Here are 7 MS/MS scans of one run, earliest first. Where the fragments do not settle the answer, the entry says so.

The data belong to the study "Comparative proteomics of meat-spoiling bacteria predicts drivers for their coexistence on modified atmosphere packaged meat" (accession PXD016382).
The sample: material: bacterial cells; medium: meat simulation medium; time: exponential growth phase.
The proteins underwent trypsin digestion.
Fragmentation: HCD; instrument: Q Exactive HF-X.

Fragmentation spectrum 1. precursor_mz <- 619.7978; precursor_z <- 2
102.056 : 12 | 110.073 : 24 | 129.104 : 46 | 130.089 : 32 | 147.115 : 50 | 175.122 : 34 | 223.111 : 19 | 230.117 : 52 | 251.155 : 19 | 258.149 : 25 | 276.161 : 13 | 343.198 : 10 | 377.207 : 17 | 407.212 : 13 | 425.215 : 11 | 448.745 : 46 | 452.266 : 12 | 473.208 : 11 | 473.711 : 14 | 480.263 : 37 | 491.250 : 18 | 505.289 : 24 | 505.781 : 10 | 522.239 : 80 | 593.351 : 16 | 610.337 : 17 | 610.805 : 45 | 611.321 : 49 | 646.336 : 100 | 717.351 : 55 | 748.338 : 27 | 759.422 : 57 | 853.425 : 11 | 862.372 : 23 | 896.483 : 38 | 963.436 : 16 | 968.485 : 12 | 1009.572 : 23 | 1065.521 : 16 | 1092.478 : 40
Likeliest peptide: SYRDPENTEK 99%
Mods: none
Molecular formula: C51H79N15O21
Precursor error: +19.0 ppm
Intensity explained: 44%
Protein: Threonine--tRNA ligase (thrS, A0A2X0S0J4)
Precursor neutral mass: 1237.581 Da
Termini: one end was not made by the enzyme
Peak annotations: 147.115 is y1, 276.161 is y2, 377.207 is y3, 491.250 is y4, 717.351 is y6, 407.212 is b3, 522.239 is b4, 748.338 is b6, 862.372 is b7, 963.436 is b8, 1092.478 is b9, 129.104 is y1-H2O, 130.089 is y1-NH3, 258.149 is y2-H2O, 473.208 is b8-H2O(2+), 473.711 is b8-NH3(2+), 223.111 is a2, 102.056 is imm E

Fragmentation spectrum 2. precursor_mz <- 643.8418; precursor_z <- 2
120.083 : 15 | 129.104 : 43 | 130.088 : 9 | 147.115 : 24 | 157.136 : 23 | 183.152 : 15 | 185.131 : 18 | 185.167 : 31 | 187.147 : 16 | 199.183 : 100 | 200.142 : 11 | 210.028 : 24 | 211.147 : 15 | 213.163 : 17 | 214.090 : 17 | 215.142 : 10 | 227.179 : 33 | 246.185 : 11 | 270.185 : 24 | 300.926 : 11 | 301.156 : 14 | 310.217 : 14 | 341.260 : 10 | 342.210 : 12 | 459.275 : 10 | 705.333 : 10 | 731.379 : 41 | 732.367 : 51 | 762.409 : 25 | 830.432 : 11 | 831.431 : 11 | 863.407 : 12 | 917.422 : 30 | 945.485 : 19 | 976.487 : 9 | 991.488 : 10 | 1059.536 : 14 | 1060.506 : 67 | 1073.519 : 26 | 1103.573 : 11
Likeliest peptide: IIDNVGGEQN(deam)VK 75%; alternatively IIDNVGGEQ(deam)NVK 10%; alternatively another sequence or form 15%
Precursor neutral mass: 1285.669 Da
Peak annotations (top candidate): 147.115 is y1, 246.185 is y2, 732.367 is y7, 831.431 is y8, 945.485 is y9, 1060.506 is y10, 227.179 is b2, 342.210 is b3, 129.104 is y1-H2O, 130.088 is y1-NH3, 199.183 is a2

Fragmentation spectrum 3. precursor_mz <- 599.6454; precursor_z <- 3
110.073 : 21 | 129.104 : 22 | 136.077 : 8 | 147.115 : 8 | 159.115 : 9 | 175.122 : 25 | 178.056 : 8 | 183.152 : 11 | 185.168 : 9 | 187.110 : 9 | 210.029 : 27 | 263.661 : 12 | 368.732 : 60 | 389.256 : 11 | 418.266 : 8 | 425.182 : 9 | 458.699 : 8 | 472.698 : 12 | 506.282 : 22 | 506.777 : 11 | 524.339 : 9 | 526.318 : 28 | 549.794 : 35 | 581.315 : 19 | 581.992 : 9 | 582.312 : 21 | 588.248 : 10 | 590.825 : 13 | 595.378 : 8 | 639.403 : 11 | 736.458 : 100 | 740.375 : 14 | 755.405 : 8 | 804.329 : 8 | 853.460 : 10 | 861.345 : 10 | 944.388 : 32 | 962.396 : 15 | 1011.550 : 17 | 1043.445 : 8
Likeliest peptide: (cam)-TEHYSEGTVPLHTLR 65%; alternatively TE(cam)HYSEGTVPLHTLR 5%; alternatively another sequence or form 30%
Precursor neutral mass: 1795.914 Da
Peak annotations (top candidate): 175.122 is y1, 389.256 is y3, 526.318 is y4, 263.661 is y4(2+), 639.403 is y5, 736.458 is y6, 368.732 is y6(2+), 418.266 is y7(2+), 755.405 is y13(2+), 425.182 is b3, 588.248 is b4, 804.329 is b6, 861.345 is b7, 962.396 is b8, 944.388 is b8-H2O, 472.698 is b8-H2O(2+), 1043.445 is b9-H2O, 110.073 is imm H, 136.077 is imm Y

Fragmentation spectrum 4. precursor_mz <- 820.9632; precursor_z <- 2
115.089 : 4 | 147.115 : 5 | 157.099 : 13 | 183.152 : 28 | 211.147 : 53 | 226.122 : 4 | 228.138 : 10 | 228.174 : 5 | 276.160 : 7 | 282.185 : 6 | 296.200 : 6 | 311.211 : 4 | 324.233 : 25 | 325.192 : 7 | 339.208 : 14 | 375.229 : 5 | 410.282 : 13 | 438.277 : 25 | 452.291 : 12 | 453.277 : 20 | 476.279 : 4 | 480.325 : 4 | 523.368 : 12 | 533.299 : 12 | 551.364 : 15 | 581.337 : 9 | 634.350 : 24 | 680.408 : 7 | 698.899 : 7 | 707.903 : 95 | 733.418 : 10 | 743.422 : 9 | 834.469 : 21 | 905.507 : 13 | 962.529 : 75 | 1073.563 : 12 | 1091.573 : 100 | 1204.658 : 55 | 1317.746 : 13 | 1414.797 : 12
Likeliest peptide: unknown
Precursor neutral mass: 1639.912 Da

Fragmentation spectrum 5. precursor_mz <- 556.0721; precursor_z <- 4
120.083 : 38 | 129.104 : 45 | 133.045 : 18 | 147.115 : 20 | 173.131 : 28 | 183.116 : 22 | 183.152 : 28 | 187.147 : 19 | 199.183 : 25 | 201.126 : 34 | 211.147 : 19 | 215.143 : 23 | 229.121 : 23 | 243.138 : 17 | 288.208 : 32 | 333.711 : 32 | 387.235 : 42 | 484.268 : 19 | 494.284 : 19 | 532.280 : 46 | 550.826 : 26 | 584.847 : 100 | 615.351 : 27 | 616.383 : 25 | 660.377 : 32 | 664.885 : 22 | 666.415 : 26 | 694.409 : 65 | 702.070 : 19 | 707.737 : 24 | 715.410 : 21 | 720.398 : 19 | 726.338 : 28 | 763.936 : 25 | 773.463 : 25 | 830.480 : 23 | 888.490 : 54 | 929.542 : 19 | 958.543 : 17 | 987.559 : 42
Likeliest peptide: VNNRPLPTVEIVDLKDELR as its M+1 isotope 99%
Mods: none
Molecular formula: C97H166N28O31
Intensity explained: 62%
Protein: Replication restart protein PriA (priA, A0A1D2LDI7)
Precursor neutral mass: 2220.259 Da (M+1 peak)
Peak annotations: 288.208 is y2, 532.280 is y4, 660.377 is y5, 773.463 is y6, 387.235 is y6(2+), 888.490 is y7, 987.559 is y8, 494.284 is y8(2+), 550.826 is y9(2+), 615.351 is y10(2+), 664.885 is y11(2+), 715.410 is y12(2+), 763.936 is y13(2+), 707.737 is y18(3+), 484.268 is b4, 694.409 is b6, 666.415 is a6, 173.131 is TV-CO internal, 183.116 is TV-H2O internal, 183.152 is PL-CO internal, 201.126 is TV internal, 211.147 is PL internal, 215.143 is EI-CO internal, 229.121 is VE internal, 243.138 is EI internal

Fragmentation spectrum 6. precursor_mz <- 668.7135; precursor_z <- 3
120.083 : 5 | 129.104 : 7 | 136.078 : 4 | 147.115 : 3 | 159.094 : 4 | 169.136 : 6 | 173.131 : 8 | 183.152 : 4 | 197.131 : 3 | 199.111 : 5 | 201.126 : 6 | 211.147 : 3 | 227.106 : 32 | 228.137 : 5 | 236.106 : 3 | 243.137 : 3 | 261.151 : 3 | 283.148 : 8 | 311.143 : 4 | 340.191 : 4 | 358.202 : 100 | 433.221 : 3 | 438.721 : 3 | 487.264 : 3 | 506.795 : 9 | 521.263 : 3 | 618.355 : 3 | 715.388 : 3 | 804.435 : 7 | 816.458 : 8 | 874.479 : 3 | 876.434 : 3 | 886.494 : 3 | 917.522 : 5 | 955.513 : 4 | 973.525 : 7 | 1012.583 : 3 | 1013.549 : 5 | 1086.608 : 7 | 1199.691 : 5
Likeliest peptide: VQLRPYESIIWKGETLA as its M+1 isotope 90%
Mods: none
Molecular formula: C93H147N23O26
Intensity explained: 22%
Protein: Alpha,alpha-phosphotrehalase (treC, A0A1D2LT62)
Precursor neutral mass: 2003.119 Da (M+1 peak)
Peak annotations: 618.355 is y6, 804.435 is y7, 917.522 is y8, 228.137 is b2, 886.494 is b7, 973.525 is b8, 487.264 is b8(2+), 1086.608 is b9, 1199.691 is b10, 1012.583 is y9-H2O, 506.795 is y9-H2O(2+), 955.513 is b8-H2O, 136.078 is imm Y, 159.094 is imm W

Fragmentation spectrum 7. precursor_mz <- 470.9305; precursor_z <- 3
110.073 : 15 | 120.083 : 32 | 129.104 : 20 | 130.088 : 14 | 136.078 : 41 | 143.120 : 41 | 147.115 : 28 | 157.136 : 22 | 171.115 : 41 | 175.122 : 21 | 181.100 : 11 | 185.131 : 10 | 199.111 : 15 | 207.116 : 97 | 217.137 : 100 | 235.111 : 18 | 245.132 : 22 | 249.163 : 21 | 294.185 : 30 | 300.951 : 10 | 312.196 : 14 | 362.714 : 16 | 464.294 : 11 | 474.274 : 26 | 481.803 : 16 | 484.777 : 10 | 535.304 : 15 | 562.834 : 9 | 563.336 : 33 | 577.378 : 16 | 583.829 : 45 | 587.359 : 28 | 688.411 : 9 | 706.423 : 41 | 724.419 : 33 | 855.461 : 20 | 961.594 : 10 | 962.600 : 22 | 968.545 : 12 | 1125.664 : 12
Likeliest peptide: PFPTLMHLALDR 90%
Mods: none
Molecular formula: C65H103N17O16S
Precursor error: +14.7 ppm
Intensity explained: 44%
Precursor neutral mass: 1409.770 Da
Peak annotations: 175.122 is y1, 474.274 is y4, 587.359 is y5, 294.185 is y5(2+), 724.419 is y6, 362.714 is y6(2+), 855.461 is y7, 968.545 is y8, 484.777 is y8(2+), 535.304 is y9(2+), 583.829 is y10(2+), 245.132 is b2, 217.137 is a2, 312.196 is PTL internal, 110.073 is imm H, 120.083 is imm F